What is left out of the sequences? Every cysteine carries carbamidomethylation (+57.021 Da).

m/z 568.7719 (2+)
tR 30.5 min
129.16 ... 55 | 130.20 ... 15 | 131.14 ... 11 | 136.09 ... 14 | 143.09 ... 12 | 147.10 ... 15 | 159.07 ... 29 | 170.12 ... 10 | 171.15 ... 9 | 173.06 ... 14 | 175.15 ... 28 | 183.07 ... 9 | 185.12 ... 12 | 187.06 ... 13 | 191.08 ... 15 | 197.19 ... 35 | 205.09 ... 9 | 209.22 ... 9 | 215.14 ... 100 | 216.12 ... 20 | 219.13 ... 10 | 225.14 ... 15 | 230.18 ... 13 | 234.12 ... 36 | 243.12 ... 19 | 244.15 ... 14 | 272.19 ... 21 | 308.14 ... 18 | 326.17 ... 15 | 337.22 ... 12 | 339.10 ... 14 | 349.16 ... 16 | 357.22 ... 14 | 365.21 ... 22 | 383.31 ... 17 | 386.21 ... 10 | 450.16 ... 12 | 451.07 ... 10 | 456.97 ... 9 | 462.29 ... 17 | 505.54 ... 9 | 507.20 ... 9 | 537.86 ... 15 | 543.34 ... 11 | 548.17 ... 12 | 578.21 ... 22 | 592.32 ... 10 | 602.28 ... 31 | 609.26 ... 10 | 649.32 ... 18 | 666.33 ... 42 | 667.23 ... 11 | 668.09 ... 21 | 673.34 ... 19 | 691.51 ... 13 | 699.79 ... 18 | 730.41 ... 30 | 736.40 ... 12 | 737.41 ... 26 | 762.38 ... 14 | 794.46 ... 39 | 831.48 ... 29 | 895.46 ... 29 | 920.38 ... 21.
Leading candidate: ESGTLAAMSGGR
Probability: 99%
Next best: none in contention
Modifications: none | Precursor error: +0.1 ppm | Matched intensity: 18% | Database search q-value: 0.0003 | Neutral mass: 1135.529 Da | Residues whose order the peaks leave open: E1-S2, G3-T4, M8-G11
Ions assigned: y1 at 175.15, y2-NH3 at 215.14, b4-H2O at 357.22, y5 at 507.20, y6 at 578.21, y7 at 649.32, y8 at 762.38, y10 at 920.38

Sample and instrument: The sample material stems from Mycolicibacterium smegmatis. Sample conditions: material: whole cells; medium: Middlebrook 7H9; time: mid-exponential phase (OD600 0.8); genotype: nagA deletion mutant. Proteins were proteolysed with trypsin. Note that the instrument was Orbitrap Fusion. The fragment scans are low resolution (about ±0.5 m/z).